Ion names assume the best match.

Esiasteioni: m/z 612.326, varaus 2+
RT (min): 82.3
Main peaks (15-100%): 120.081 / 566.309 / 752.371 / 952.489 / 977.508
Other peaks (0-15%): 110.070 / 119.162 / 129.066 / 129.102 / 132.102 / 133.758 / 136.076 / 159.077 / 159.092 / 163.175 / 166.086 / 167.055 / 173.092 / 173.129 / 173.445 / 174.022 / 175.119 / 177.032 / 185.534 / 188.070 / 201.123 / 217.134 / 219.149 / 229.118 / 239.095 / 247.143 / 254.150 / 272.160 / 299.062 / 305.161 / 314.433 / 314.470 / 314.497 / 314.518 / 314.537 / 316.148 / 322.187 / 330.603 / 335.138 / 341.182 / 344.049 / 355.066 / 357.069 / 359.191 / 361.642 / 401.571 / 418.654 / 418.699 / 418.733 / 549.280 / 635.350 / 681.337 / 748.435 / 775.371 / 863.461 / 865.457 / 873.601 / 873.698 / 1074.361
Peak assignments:
* 175.12 = y1
* 322.19 = y2
* 566.31 = y4
* 681.34 = y5
* 752.37 = y6
* 865.46 = y7
* 952.49 = y8
* 159.08 = b2
* 272.16 = b3
* 359.19 = b4
* 305.16 = y2-NH3
* 549.28 = y4-NH3
* 254.15 = b3-H2O
* 341.18 = b4-H2O
* 173.13 = int SI-CO
* 201.12 = int SI
* 120.08 = Imm-F
Likeliest peptide: ASISIADPFFR (99%)
Modifications: none
Calculated monoisotopic mass: 1222.6346 Da
Matched intensity: 55%
Cleavages seen: 8 of 10
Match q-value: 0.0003

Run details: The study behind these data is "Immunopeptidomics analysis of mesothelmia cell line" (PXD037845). Source species: Homo sapiens. Measurement was carried out with no protease digestion. Measured on Orbitrap Fusion.